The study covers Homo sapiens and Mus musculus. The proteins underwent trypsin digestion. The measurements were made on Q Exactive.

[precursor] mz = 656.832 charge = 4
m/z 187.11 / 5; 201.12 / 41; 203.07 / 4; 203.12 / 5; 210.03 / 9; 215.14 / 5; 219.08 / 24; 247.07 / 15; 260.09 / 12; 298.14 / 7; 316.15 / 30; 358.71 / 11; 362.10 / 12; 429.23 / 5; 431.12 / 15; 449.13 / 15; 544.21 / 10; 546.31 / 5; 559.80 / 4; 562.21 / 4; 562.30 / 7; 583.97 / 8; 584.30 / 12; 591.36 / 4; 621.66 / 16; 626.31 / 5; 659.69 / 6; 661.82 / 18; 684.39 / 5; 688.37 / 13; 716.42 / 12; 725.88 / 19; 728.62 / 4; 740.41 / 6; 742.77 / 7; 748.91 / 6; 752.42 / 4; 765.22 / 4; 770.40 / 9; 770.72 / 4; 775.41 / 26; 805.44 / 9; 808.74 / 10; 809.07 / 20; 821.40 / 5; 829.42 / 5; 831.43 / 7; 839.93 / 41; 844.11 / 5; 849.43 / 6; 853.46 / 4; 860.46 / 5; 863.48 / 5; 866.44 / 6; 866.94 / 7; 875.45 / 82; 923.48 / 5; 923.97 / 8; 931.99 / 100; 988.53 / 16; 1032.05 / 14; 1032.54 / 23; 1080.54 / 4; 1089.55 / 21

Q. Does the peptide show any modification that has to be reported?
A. None.

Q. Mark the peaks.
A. 201.12 b2 | 203.07 internal DS | 219.08 internal DM-CO | 247.07 internal DM | 298.14 b3-H2O | 316.15 b3 | 358.71 y6 2+ | 362.10 internal DMD | 429.23 internal DSII | 449.13 internal DMDS | 544.21 b5-H2O | 562.21 b5 | 583.97 y15 3+ | 584.30 y15 3+ M+1 | 621.66 y16 3+ | 626.31 y10 2+ | 661.82 y11 2+ | 688.37 y18 3+ | 716.42 y6 | 725.88 y12 2+ | 770.40 y20 3+ | 775.41 y13 2+ | 808.74 y21 3+ | 839.93 y14 2+ | 866.44 y15-H2O 2+ | 866.94 y15-NH3 2+ | 875.45 y15 2+ | 923.48 y16-NH3 2+ | 931.99 y16 2+ | 988.53 y17 2+ | 1032.05 y18 2+ | 1080.54 y19-H2O 2+ | 1089.55 y19 2+

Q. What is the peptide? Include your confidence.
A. SLDMDSIIAEVKAQYEDIANRSR
Conf.: confident

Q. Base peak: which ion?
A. What appears at m/z 931.99 is y16 2+, namely the last 16 residues (IAEVKAQYEDIANRSR), charge 2+.

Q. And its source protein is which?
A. Keratin, type II cytoskeletal 8 (KRT8, P05787, Homo sapiens), residues 253 to 275.

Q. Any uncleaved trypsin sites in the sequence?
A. Uncut after K12 and R21; total 2.